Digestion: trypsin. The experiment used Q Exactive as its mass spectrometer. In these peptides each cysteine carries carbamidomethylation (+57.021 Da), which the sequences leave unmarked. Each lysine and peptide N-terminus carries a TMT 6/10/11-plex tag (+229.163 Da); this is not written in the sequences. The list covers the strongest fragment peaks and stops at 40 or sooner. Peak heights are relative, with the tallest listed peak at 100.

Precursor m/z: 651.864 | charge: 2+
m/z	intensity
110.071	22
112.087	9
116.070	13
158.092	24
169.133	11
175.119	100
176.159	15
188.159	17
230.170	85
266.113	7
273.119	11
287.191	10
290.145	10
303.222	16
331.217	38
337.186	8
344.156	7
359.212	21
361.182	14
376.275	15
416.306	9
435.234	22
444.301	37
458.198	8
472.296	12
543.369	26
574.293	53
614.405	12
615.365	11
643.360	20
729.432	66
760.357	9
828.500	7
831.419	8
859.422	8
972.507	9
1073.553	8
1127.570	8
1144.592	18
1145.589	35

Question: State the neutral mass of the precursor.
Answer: 1301.713 Da, obtained as 2 × (m/z − 1.00728).

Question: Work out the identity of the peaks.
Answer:
- 175.119: y_1
- 230.170: intact tag
- 729.432: b_5
- 574.293: y_5
- 331.217: b_1
- 444.301: b_2
- 543.369: b_3
- 158.092: y_1-17
- 303.222: a_1
- 361.182: y_3
- 614.405: b_4
- 273.119: y_2-17
- 290.145: y_2
- 416.306: a_2
- 972.507: y_9
- 760.357: y_7
- 112.087: immonium R-17
- 859.422: y_8
- 458.198: y_4-17
- 828.500: b_6
- 344.156: y_3-17

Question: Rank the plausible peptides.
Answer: TLVADVNADR
Confidence: firm, 99%

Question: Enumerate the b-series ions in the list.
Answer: b1, b2, b3, b4, b5 and b6.

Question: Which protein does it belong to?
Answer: Gamma-interferon-inducible protein 16 (IFI16, Q16666), residues 648 to 657.